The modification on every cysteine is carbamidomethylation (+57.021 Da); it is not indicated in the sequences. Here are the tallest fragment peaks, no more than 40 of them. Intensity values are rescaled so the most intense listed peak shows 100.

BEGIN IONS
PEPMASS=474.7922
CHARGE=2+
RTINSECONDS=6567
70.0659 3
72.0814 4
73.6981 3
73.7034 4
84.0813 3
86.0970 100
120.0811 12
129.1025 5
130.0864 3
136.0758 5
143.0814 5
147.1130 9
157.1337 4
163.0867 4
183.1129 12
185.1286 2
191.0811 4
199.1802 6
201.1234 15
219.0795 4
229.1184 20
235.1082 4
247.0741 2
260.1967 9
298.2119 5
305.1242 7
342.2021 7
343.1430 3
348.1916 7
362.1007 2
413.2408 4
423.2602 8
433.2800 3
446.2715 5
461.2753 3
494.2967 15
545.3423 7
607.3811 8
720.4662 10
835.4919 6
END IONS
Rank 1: LDLIAYLK [0.99]
Mods: none | Theoretical neutral mass: 947.5692 Da | Precursor mass error: +0.7 ppm | Intensity explained: 74% | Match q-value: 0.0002 | Protein match: Cytochrome c domain-containing protein (NEMVEDRAFT_v1g164353, A7RZ03) | Position in protein: 93-100 | Taxon: Nematostella vectensis | Measured neutral mass: 947.570 Da
Marked peaks:
ion	m/z
y(1)	147.11
y(2)	260.20
y(3)	423.26
y(4)	494.30
y(5)	607.38
y(6)	720.47
y(7)	835.49
b(2)	229.12
b(3)	342.20
y(1)-H2O	129.10
y(1)-NH3	130.09
a(2)	201.12
internal IA-CO	157.13
internal IA	185.13
internal AY	235.11
internal LIA	298.21
internal IAY	348.19
internal DLIA	413.24
internal LIAY	461.28
Imm-K-NH3	84.08
Imm-L/I	86.10
Imm-Y	136.08

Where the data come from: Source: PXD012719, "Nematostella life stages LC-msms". The sample was prepared from Nematostella vectensis. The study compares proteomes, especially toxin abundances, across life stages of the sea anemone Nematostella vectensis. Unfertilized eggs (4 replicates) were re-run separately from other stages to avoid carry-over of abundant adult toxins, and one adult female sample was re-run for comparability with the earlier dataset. The digesting enzyme was trypsin. Precursors were fragmented using HCD; instrument: Q Exactive.